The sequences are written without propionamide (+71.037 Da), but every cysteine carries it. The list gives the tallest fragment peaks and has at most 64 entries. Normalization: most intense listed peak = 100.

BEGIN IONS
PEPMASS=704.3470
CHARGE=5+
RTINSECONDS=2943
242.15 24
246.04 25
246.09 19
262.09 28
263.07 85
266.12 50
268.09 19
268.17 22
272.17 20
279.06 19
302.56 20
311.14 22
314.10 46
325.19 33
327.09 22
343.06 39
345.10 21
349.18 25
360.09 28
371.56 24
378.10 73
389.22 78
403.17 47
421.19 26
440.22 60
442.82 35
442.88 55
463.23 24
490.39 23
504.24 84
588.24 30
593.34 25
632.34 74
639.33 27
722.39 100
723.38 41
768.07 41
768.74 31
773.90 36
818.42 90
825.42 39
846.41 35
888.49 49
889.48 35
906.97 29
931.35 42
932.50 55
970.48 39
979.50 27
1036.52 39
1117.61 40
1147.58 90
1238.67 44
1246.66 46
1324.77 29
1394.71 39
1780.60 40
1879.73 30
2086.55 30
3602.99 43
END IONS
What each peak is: 246.04 is b2-NH3, 263.07 is b2, 314.10 is b3-CH4SO, 325.19 is int(PLN), 360.09 is b3-H2O, 378.10 is b3, 389.22 is y3, 440.22 is int(DPLN), 504.24 is y4, 588.24 is b5, 632.34 is y5, 768.07 is y19+++, 818.42 is y6, 825.42 is y21+++, 931.35 is b8, 1147.58 is y9, 1246.66 is y10
Candidate peptides:
1. N(deam)M(ox)DPLNDNIATLLHQSSDKFVSELWKDVDR (good)
Modified residues: deamidation on N1 and oxidation on M2 | Formula: C152H237N41O53S | Matched intensity: 40% | Precursor neutral mass: 3516.699 Da

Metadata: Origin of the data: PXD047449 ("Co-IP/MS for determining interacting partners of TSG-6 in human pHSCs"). Sample source (organism): Homo sapiens. Recorded for this sample: material: primary hepatic stellate cells; treatment: recombinant His-tagged TSG-6; time: 2 h; extract: anti-His tag co-immunoprecipitation. Protease used: trypsin. Mass spectrometer Orbitrap Fusion, fragmentation HCD.